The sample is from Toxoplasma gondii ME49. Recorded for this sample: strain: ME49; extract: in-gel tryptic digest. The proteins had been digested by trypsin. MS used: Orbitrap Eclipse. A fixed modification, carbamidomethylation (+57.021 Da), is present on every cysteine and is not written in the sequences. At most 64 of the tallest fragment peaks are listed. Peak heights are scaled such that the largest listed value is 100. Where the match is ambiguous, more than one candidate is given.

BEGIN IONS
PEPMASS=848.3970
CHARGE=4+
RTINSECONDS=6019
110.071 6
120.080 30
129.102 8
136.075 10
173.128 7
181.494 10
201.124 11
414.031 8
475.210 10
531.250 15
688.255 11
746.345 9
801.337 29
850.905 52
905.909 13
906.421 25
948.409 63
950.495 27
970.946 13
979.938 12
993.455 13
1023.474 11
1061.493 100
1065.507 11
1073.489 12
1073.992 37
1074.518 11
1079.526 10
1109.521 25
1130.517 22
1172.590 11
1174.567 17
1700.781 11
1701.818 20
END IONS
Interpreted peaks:
- y8, 993.455
- y9 +H, 1130.517
- y14, 1700.781
- y14++, 850.905
- y18++, 1073.489
- b6, 688.255
- b7 +L, 801.337
- b8 +F, 948.409
- b9 +L, 1061.493
- b9++, 531.250
- b10 +I, 1174.567
- y1-H2O, 129.102
- y15-NH3++, 906.421
- y16-NH3++, 970.946
- b19-H2O++, 1065.507
- internal SL-CO, 173.128
- internal SL, 201.124
- imm. H, 110.071
- imm. F, 120.080
Candidates, best first: {"DADRDDLFLIATSEQPLCSLHMNETLEEK": 0.90}
PTMs: only the fixed ones
Molecular formula: C143H228N38O53S2
Mass error: -4.9 ppm
Intensity explained: 67%
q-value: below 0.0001
From protein: serine--tRNA ligase (TGME49_251690, A0A125YTP8)
Location: 258-286
Species: Toxoplasma gondii
Order taken from the database: D1-D6, T12-Q15, P16-L20, M22-K29